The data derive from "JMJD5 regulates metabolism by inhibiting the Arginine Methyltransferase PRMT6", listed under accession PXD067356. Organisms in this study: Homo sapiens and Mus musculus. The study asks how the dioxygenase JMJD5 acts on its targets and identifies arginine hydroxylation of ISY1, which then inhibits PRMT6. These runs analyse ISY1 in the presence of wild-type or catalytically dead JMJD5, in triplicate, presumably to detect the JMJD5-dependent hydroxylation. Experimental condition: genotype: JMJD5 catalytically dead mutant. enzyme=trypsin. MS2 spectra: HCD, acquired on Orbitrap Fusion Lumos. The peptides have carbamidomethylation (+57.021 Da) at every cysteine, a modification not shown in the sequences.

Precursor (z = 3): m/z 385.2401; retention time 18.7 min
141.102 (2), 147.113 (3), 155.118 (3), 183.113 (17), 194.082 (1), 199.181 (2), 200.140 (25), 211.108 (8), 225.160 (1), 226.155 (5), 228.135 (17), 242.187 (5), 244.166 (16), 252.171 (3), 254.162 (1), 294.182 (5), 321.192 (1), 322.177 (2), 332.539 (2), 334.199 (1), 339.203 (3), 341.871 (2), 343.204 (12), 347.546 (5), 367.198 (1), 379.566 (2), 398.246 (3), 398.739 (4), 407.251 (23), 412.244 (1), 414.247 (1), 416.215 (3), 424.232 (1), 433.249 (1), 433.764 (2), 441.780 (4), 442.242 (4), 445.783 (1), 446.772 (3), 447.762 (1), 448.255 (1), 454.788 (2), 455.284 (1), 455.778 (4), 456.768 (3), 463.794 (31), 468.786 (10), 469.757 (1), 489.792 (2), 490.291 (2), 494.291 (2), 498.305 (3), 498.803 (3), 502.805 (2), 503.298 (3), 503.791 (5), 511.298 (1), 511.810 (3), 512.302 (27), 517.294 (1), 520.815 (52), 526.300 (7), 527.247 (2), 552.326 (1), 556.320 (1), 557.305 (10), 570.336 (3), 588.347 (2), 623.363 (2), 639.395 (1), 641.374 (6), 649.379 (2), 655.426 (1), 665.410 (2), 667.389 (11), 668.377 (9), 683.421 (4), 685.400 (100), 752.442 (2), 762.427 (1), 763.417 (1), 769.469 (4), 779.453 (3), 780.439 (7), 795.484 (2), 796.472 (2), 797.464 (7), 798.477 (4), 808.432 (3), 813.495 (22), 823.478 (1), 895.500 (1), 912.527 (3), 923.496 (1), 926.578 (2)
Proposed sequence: LNLKPRSTPK, secure
Modifications: none
Monoisotopic mass: 1152.6979 Da
Intensity explained: 70%
Source protein: Eukaryotic translation initiation factor 4B (EIF4B, P23588)
Residues: 334-343
Protein's organism: Homo sapiens
Measured neutral mass: 1152.698 Da
Residues whose order the peaks leave open: R6-T8
Annotated peaks: 147.113 [y1], 244.166 [y2], 588.347 [y5], 685.400 [y6], 343.204 [y6++], 813.495 [y7], 407.251 [y7++], 926.578 [y8], 463.794 [y8++], 520.815 [y9++], 347.546 [y9+++], 228.135 [b2], 455.778 [b8++], 570.336 [y5-H2O], 667.389 [y6-H2O], 668.377 [y6-NH3], 334.199 [y6-H2O++], 795.484 [y7-H2O], 796.472 [y7-NH3], 398.246 [y7-H2O++], 398.739 [y7-NH3++], 454.788 [y8-H2O++], 455.284 [y8-NH3++], 511.810 [y9-H2O++], 512.302 [y9-NH3++], 211.108 [b2-NH3], 226.155 [b4-H2O++], 446.772 [b8-H2O++], 200.140 [a2], 379.566 [prec-NH3+++], 242.187 [int(LK)], 254.162 [int(PR)], 442.242 [int(PRST)]